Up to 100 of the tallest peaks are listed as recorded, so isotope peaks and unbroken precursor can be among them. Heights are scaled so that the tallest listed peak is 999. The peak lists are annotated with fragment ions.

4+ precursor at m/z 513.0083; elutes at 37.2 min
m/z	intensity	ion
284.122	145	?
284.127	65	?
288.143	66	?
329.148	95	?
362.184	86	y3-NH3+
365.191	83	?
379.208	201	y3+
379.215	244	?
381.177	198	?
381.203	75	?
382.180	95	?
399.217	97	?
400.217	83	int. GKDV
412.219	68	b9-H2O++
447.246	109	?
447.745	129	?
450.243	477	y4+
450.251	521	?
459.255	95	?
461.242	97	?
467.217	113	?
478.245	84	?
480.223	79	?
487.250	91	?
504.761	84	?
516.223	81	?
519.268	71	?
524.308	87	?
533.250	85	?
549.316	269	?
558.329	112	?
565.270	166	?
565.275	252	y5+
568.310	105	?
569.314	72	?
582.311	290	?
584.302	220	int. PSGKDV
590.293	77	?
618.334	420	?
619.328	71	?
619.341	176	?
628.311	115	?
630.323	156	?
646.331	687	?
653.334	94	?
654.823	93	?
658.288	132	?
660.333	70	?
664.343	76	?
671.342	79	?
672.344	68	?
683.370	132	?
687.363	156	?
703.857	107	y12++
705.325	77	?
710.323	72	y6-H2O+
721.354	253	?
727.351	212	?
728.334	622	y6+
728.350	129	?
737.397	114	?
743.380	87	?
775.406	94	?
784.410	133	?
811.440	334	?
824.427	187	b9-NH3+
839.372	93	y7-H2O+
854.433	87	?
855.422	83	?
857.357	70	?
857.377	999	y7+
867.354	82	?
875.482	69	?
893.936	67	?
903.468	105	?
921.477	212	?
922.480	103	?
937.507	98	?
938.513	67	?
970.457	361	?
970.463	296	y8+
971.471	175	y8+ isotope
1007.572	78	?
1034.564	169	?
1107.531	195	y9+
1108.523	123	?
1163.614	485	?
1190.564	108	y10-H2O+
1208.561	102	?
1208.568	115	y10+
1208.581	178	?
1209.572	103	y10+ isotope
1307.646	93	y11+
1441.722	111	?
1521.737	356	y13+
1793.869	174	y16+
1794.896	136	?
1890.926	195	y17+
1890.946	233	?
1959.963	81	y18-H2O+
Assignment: ASPSGKDVVTHIEYDAFGR
Probability correct: 0.99
Mods: none | Molecular formula: C90H137N25O30 | Error: +3.8 ppm | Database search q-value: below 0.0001 | Neutral mass: 2048.004 Da | Residues whose order the peaks leave open: A1-S2, S4-K6, F17-R19

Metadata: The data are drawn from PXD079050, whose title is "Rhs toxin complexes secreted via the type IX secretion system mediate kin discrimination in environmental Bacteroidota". Species: Chryseobacterium nematophagum. Sample details: material: culture supernatant (secreted proteins); genotype: wild type; time: overnight culture; extract: TCA precipitation. Proteins were digested with trypsin. MS used: timsTOF HT.